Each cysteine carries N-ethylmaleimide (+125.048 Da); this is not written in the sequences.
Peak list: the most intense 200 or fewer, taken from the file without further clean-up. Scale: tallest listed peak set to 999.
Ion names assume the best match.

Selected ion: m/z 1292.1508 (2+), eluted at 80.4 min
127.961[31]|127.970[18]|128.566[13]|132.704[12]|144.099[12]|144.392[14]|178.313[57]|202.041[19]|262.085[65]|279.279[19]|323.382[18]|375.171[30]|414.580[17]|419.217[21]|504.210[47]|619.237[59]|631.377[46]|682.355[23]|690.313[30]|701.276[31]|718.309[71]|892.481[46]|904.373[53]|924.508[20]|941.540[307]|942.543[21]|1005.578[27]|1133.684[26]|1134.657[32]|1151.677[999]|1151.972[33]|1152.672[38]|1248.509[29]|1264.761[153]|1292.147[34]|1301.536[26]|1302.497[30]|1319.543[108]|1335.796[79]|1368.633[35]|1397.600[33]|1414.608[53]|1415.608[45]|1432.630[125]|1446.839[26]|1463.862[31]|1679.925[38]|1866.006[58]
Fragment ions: y6 631.377, y9 941.540, y11 1151.677, y12 1264.761, y13 1335.796, y14 1463.862, y16 1679.925, y18 1866.006, b2 262.085, b3 375.171, b4 504.210, b5 619.237, b6 718.309, b8 904.373, b11 1248.509, b12 1319.543, b13 1432.630, y9-NH3 924.508, y11-H2O 1133.684, y11-NH3 1134.657, y14-NH3 1446.839, b6-NH3 701.276, b12-H2O 1301.536, b12-NH3 1302.497, b13-CH4SO 1368.633, b13-H2O 1414.608, a6 690.313, precursor 2+ 1292.147, y9 isotope 942.543, y11 isotope 1152.672, b13-H2O isotope 1415.608
Match: NM[Oxidation]LEDVGESEQAIPLPNVSANVLK
Confidence: high, 99%
Formula: C110H183N29O40S
Calculated monoisotopic mass: 2582.2898 Da
Precursor mass error: -1.1 ppm
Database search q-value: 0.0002

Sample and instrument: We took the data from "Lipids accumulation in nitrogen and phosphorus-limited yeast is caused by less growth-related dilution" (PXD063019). Species listed for the study: Yarrowia lipolytica and Rhodotorula toruloides. The sample: strain: IFO0880; material: cells; method: label-free data-dependent acquisition, Orbitrap Fusion Lumos. Peptides were produced with trypsin as the protease. How were the ions fragmented? By HCD.